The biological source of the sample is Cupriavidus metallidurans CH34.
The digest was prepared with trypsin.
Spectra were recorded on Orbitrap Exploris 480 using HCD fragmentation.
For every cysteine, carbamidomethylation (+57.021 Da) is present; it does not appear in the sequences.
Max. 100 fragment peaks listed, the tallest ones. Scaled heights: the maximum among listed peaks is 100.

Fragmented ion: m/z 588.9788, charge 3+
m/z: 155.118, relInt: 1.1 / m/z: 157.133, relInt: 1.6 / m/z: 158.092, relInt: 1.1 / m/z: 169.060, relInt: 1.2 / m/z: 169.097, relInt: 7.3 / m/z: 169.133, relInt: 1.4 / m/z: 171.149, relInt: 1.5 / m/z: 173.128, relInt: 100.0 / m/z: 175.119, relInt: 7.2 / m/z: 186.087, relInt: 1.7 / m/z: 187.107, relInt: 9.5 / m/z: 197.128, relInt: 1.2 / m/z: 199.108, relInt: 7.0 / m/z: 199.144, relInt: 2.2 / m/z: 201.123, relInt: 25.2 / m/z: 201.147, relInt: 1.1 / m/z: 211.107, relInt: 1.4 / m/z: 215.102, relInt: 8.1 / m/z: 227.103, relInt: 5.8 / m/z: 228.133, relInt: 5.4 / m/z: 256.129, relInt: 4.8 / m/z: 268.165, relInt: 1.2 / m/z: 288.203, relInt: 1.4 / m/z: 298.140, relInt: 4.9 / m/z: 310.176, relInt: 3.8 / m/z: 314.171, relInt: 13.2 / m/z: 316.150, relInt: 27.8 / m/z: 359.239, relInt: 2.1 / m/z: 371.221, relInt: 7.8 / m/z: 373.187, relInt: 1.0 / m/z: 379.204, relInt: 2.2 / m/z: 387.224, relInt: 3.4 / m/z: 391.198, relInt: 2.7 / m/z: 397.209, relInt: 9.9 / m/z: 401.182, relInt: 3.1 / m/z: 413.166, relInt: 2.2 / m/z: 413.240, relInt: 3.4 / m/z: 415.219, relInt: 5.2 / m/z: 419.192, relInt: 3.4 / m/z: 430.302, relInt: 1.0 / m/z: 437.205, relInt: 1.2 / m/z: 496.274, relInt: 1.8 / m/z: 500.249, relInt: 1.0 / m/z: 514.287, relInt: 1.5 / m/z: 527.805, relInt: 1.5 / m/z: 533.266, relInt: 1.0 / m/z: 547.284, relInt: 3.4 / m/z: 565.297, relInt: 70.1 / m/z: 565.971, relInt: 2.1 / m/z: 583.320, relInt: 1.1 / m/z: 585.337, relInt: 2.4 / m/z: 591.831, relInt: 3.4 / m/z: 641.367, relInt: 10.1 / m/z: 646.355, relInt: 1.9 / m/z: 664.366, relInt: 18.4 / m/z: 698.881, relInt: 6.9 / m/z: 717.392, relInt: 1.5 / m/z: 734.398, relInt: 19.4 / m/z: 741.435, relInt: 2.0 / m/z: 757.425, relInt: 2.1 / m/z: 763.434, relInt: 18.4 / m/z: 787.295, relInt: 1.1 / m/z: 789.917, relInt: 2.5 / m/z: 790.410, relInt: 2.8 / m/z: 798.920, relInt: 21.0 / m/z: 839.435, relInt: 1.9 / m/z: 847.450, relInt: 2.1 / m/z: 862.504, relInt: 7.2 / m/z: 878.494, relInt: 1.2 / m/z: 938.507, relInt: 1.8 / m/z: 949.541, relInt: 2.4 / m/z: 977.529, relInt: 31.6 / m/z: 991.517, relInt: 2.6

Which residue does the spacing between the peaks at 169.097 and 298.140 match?
With a residue mass of 129.043, glutamate (E) matches the gap of 129.043.

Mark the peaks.
* 158.092 = y1-NH3
* 169.097 = b2
* 175.119 = y1
* 288.203 = y2
* 298.140 = b3
* 314.171 = int. VVD
* 359.239 = y3
* 371.221 = y6 2+
* 413.166 = int. PEAD
* 527.805 = y9 2+
* 565.297 = y15 3+
* 583.320 = y10-NH3 2+
* 585.337 = y5
* 591.831 = y10 2+
* 641.367 = y11 2+
* 698.881 = y12 2+
* 734.398 = y13 2+
* 741.435 = y6
* 789.917 = y14-H2O 2+
* 790.410 = y14-NH3 2+
* 798.920 = y14 2+
* 839.435 = y7-NH3
* 847.450 = y15 2+
* 938.507 = y8-NH3

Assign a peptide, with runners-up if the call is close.
APEADVQVVDRPEAIR
Est. probability: 99%
Alternatives: none found